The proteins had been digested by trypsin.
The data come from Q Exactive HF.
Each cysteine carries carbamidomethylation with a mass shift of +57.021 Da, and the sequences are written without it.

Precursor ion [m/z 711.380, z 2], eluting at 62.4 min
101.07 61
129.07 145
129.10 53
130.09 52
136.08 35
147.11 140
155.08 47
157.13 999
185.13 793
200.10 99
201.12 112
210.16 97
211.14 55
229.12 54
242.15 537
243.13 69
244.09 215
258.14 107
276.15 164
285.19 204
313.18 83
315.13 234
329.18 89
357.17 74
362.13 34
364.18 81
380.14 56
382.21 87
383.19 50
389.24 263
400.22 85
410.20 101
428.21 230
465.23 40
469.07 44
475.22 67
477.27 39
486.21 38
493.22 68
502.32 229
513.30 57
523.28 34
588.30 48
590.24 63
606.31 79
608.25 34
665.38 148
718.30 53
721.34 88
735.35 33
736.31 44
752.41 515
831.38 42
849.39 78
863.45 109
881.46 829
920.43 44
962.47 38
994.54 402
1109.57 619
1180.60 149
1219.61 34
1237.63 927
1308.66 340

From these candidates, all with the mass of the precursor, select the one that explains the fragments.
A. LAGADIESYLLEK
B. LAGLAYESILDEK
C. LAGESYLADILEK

A - LAGADIESYLLEK.

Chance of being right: 99%
Annotated peaks: 147.11 y1 | 276.15 y2 | 389.24 y3 | 502.32 y4 | 665.38 y5 | 752.41 y6 | 881.46 y7 | 994.54 y8 | 1109.57 y9 | 1180.60 y10 | 1237.63 y11 | 1308.66 y12 | 185.13 b2 | 242.15 b3 | 313.18 b4 | 428.21 b5 | 920.43 b9 | 129.10 y1-18 | 130.09 y1-17 | 258.14 y2-18 | 863.45 y7-18 | 1219.61 y11-18 | 410.20 b5-18 | 523.28 b6-18 | 157.13 a2 | 285.19 a4 | 400.22 a5 | 101.07 internal-AG-28 | 129.07 internal-AG | 200.10 internal-AGA | 201.12 internal-DI-28 | 229.12 internal-DI | 243.13 internal-IE | 244.09 internal-GAD | 315.13 internal-AGAD | 357.17 internal-GADI | 362.13 internal-ESY-18 | 364.18 internal-SYL | 380.14 internal-ESY | 477.27 internal-SYLL | 493.22 internal-IESY | 136.08 Y immonium